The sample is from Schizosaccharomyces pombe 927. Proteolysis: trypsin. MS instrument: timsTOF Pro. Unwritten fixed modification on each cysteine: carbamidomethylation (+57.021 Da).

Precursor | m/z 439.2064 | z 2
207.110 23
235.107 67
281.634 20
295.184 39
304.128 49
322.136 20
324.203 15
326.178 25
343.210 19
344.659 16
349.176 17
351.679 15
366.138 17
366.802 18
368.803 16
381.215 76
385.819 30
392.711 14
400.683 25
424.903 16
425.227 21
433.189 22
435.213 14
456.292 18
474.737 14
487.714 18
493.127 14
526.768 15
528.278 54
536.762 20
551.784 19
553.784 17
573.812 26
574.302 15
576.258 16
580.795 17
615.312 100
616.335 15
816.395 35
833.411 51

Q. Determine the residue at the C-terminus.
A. Lysine, written K.

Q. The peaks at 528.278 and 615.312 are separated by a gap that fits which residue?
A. Subtraction gives 87.034, which matches the residue mass of serine (S) (87.032).

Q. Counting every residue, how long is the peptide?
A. 7 residues long.

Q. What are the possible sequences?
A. DFSFSFK (good)

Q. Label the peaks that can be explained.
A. 235.107: a(2), 322.136: a(3), 381.215: y(3), 528.278: y(4), 615.312: y(5)

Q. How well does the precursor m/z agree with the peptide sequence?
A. m/z calculated: 439.2082. Resulting error: -4.0 ppm.

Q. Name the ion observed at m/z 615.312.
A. The m/z 615.312 peak is y(5), meaning the last 5 residues (SFSFK), charge 1+.

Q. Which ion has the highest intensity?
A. For m/z 615.312, the assignment is y(5): the last 5 residues (SFSFK), charge 1+.